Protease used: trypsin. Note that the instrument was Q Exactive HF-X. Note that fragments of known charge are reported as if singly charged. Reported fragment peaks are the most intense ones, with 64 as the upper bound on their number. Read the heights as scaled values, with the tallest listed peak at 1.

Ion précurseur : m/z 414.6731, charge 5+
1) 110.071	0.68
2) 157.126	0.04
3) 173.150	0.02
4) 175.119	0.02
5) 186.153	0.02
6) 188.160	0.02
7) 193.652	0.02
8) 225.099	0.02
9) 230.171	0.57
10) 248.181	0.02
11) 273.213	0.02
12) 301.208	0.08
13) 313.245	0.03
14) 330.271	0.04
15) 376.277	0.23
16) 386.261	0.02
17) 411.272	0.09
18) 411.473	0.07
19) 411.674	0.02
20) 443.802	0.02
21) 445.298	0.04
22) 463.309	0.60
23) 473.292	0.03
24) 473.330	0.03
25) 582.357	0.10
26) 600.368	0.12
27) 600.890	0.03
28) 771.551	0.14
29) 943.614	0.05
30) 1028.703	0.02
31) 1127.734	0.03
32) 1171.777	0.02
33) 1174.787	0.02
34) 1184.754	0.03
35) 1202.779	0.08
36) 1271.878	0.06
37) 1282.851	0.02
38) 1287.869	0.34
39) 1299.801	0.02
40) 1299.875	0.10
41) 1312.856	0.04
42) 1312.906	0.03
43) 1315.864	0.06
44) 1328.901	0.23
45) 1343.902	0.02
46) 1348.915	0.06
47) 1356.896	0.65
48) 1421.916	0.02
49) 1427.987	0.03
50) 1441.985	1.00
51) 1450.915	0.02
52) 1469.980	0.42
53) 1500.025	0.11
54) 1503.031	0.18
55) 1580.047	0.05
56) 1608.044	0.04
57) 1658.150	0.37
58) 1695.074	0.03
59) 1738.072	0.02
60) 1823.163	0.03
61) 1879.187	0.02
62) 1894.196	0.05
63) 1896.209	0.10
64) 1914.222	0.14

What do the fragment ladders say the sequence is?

Neutral precursor mass: 2068.329 Da, from m/z 414.6731 at charge 5+.

Here is the y series, read from the C-terminus and starting from water plus a proton (19.018):
y1 376.277: +357.259 = K(+229.16)
y2 463.309: +87.032 = S
y3 600.368: +137.059 = H
y? 1127.734: +527.366 = a gap, not read here
y? 1184.754: +57.020 = G
Step from the final y ion to the whole peptide (MH+): 884.58 = a gap, not read here

The b ladder begins at 1.007 (a proton) and is read from the N-terminus:
b1 301.208: +300.201 = A with the terminal +229.16
b3 771.551: +470.343 = a gap that fits K(+229.16) + L/I (order open)
b? 1299.875: +528.324 = a gap, not read here
b? 1356.896: +57.021 = G
b? 1469.980: +113.084 = L/I
Last b ion to whole peptide (MH+, less water): 581.35 = a gap, not read here

Joining the ladders at b 771.551 and y 1184.754: 114.04 = N
Joining the ladders at b 1299.875 and y 1127.734: 357.27 = K(+229.16)

From these steps alone: [TMT6plex]-A{470.343}NGK[TMT6plex]GLHSK[TMT6plex]. L is written for L/I.

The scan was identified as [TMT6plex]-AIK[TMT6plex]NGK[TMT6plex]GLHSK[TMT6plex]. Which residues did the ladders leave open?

470.343 Da is IK[TMT6plex], whose residues add up to 470.342.
Its calculated mass is 2068.329 Da, and the precursor gives 2068.329.

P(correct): 99%
Explained peaks:
110.071 immonium H
225.099 internal HS
230.171 tag ion
273.213 a1
301.208 b1
376.277 y1
411.272 precursor-NH3^5
411.473 precursor-NH3^5+i
411.674 precursor-NH3^5+2i
445.298 y2-H2O
463.309 y2
582.357 y3-H2O
600.368 y3
771.551 b3
1127.734 y6
1184.754 y7
1271.878 a6
1282.851 b6-NH3
1299.875 b6
1328.901 a7
1356.896 b7
1441.985 a8
1469.980 b8